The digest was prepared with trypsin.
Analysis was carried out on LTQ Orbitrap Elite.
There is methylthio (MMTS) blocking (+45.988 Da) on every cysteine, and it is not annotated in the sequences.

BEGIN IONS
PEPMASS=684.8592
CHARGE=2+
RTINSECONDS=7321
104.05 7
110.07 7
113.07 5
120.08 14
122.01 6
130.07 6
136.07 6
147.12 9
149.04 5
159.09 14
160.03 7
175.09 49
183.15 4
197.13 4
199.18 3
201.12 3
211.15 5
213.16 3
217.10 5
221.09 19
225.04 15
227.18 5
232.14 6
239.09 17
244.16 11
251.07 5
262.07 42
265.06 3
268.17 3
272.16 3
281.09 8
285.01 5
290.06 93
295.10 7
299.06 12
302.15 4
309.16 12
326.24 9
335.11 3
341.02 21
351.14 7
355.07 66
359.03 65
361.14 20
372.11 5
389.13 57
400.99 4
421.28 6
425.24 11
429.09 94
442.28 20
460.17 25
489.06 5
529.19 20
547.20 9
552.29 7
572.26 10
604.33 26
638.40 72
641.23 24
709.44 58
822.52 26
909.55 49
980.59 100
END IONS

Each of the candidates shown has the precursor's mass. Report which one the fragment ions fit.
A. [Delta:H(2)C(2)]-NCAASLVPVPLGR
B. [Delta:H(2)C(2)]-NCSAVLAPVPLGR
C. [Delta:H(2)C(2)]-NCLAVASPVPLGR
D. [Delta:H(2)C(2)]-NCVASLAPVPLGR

Option D, [Delta:H(2)C(2)]-NCVASLAPVPLGR.

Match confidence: 0.90
Peak assignments: 113.07 is a1; 197.13 is internal PV; 201.12 is internal SL; 232.14 is y2; 262.07 is a2; 268.17 is internal APV; 290.06 is b2; 372.11 is b3-NH3; 389.13 is b3; 442.28 is y4; 460.17 is b4; 529.19 is b5-H2O; 547.20 is b5; 638.40 is y6; 709.44 is y7; 822.52 is y8; 909.55 is y9; 980.59 is y10